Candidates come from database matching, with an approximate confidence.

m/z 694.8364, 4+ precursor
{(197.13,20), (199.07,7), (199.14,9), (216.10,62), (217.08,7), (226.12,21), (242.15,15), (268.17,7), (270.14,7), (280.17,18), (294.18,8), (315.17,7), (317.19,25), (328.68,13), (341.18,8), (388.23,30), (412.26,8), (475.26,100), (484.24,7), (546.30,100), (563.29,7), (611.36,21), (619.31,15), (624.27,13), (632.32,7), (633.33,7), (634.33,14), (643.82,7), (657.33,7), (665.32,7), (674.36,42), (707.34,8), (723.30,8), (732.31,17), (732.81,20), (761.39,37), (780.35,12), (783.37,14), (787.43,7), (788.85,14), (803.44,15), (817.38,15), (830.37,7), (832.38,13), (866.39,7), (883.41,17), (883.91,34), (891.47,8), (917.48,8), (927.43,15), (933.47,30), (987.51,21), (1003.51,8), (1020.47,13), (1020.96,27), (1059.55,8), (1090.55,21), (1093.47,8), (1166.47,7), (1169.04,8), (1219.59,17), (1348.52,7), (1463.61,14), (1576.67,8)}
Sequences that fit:
  ATAPVPTVGEGYGYGHESELSQASAAAR, probability 0.99
Modified residues: none
Chemical formula: C119H182N34O43
Monoisotopic mass: 2775.3100 Da
Precursor mass error: +2.3 ppm
Intensity explained: 56%
Backbone bonds with an ion: 14 of 27
Residues whose order the peaks leave open: A1-P4, P6-V8, G9-E10, G11-Y12, G13-Y14, G15-H16, S18-L20, A26-R28
Peak assignments:
{(197.13,20) [internal-PV], (199.07,7) [internal-ES-H2O], (199.14,9) [unknown], (216.10,62) [internal-SQ], (217.08,7) [internal-ES], (226.12,21) [b3-H2O], (242.15,15) [unknown], (268.17,7) [internal-APV], (270.14,7) [unknown], (280.17,18) [unknown], (294.18,8) [internal-PVP], (315.17,7) [unknown], (317.19,25) [y3], (328.68,13) [y7-H2O^2], (341.18,8) [b4], (388.23,30) [y4], (412.26,8) [unknown], (475.26,100) [y5], (484.24,7) [unknown], (546.30,100) [y6], (563.29,7) [unknown], (611.36,21) [unknown], (619.31,15) [unknown], (624.27,13) [unknown], (632.32,7) [unknown], (633.33,7) [unknown], (634.33,14) [unknown], (643.82,7) [unknown], (657.33,7) [y7-NH3], (665.32,7) [unknown], (674.36,42) [y7], (707.34,8) [y14^2], (723.30,8) [unknown], (732.31,17) [unknown], (732.81,20) [unknown], (761.39,37) [y8], (780.35,12) [unknown], (783.37,14) [unknown], (787.43,7) [unknown], (788.85,14) [unknown], (803.44,15) [unknown], (817.38,15) [y16^2], (830.37,7) [unknown], (832.38,13) [unknown], (866.39,7) [unknown], (883.41,17) [unknown], (883.91,34) [unknown], (891.47,8) [unknown], (917.48,8) [unknown], (927.43,15) [y18^2], (933.47,30) [unknown], (987.51,21) [unknown], (1003.51,8) [unknown], (1020.47,13) [y20^2], (1020.96,27) [y20^2 isotope], (1059.55,8) [unknown], (1090.55,21) [y11], (1093.47,8) [unknown], (1166.47,7) [unknown], (1169.04,8) [y23^2], (1219.59,17) [y12], (1348.52,7) [unknown], (1463.61,14) [unknown], (1576.67,8) [unknown]}

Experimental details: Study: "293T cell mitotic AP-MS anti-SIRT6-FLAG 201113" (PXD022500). In terms of species, the sample is from Homo sapiens. Recorded for this sample: strain: HEK293T; material: cells; treatment: paclitaxel (mitotic arrest); time: mitosis; medium: DMEM with 10% fetal bovine serum; extract: anti-FLAG immunoprecipitation, in-gel digest. Digested with trypsin. The measurements used Q Exactive HF as the mass spectrometer and HCD for fragmentation.